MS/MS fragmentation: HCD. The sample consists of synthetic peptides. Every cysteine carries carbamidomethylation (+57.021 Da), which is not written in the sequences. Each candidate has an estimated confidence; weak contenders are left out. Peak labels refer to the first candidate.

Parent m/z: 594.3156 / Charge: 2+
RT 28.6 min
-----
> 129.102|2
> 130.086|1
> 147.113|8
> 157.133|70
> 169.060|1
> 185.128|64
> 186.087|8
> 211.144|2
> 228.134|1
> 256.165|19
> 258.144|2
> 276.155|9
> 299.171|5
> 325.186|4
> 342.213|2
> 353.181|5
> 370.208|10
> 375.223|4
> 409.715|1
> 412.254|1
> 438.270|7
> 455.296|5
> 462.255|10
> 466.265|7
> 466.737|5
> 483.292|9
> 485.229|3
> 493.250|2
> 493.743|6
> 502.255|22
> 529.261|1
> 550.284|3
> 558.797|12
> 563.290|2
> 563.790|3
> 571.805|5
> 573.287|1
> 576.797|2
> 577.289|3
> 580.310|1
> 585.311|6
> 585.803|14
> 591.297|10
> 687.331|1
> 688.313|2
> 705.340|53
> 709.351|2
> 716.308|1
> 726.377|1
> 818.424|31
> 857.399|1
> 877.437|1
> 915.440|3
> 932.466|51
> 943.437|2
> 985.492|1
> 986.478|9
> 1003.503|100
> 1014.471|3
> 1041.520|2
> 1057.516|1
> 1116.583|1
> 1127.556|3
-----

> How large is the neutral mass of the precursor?
Evaluating 2 × (m/z − 1.00728) gives 1186.617 Da.

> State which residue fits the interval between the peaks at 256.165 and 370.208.
A difference of 114.043 is observed; it matches asparagine (N), residue mass 114.043.

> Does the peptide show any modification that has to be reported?
No, nothing to report.

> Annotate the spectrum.
y9	1003.503
a2	157.133
b2	185.128
y6	705.340
y8	932.466
y7	818.424
y9 2+	502.255
b3	256.165
prec-NH3 2+	585.803
y10 2+	558.797
y5	591.297
b4	370.208
y4	462.255
y9-NH3	986.478
b5	483.292
y2	276.155
int AN	186.087
y1	147.113
b5-NH3	466.265
y9-NH3 2+	493.743
prec-H2O 2+	585.311
int LAN	299.171
y8 2+	466.737
a5	455.296
y3	375.223
y8-NH3	915.440
y10-NH3 2+	550.284
y2-H2O	258.144
y9-H2O 2+	493.250
b7-NH3	709.351
y6-NH3	688.313
a4	342.213
b10	1041.520
y1-H2O	129.102
int LANL	412.254
y7 2+	409.715
b7	726.377
y9-H2O	985.492
y1-NH3	130.086
b6-NH3	580.310
y10	1116.583
y5-H2O	573.287
y6-H2O	687.331
int NL	228.134

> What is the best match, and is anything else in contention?
ALANLNESVEK
ID confidence: very high